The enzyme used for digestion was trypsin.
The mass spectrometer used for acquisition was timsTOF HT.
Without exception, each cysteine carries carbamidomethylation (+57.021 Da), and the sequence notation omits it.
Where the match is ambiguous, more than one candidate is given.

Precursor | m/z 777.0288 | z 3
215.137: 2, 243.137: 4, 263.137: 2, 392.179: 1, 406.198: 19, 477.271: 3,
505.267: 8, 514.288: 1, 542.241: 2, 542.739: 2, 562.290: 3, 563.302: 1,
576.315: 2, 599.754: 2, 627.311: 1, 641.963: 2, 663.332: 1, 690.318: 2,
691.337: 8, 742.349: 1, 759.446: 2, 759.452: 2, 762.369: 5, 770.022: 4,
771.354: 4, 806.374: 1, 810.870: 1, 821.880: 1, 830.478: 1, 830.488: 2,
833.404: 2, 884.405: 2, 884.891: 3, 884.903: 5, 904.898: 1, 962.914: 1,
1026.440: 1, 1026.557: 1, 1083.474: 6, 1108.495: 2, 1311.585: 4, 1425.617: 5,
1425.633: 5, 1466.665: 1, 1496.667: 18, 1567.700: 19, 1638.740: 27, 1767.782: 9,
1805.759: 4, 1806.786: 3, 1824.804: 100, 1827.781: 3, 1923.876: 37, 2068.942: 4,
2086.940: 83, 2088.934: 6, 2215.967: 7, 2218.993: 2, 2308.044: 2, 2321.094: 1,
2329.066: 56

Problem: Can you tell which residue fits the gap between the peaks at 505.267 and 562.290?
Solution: Observed 57.023, residue mass 57.021, matched to glycine (G).

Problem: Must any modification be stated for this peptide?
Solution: No modifications to list.

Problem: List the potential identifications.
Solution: LEYVGEAAANLDGGYDDDKTGR - 99%

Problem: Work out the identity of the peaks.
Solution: 1824.804 (y(18)), 2086.940 (y(20)), 2329.066 (prec), 1923.876 (y(19)), 1638.740 (b(16)), 1567.700 (y(15)), 406.198 (b(3)), 1496.667 (y(14)), 1767.782 (y(17)), 691.337 (b(6)), 505.267 (b(4)), 2215.967 (y(21)), 1083.474 (y(10)), 762.369 (b(7)), 1425.617 (y(13)), 2068.942 (y(20)-H2O), 1311.585 (y(12)), 243.137 (b(2)), 771.354 (prec-NH3+++), 1806.786 (y(18)-H2O), 477.271 (a(4)), 562.290 (b(5)), 1108.495 (y(21)++), 599.754 (y(11)++), 884.405 (y(17)++), 542.739 (y(10)++ iso1), 215.137 (a(2)), 542.241 (y(10)++), 576.315 (y(5)), 641.963 (y(19)+++), 833.404 (b(8)), 810.870 (y(16)-H2O++), 806.374 (y(7))